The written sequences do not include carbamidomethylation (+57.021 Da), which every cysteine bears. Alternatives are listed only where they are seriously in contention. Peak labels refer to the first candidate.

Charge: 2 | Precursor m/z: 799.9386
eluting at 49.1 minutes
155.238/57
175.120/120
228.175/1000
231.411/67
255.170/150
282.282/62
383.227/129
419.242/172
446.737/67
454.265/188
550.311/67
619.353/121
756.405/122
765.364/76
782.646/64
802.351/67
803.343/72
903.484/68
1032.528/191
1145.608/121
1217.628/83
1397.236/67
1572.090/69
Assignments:
175.120	y1
419.242	y3
619.353	y5
756.405	y6
903.484	y7
1032.528	y8
1145.608	y9
255.170	b2
383.227	b3
454.265	b4
Likeliest peptide: (+27.99)-ILQALEFHTVPFR, highly likely
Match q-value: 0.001

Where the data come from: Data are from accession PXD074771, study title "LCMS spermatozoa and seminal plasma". organism=Equus caballus. Cleavage enzyme: trypsin. Peptides were fragmented with HCD and the spectra were recorded on Q Exactive HF.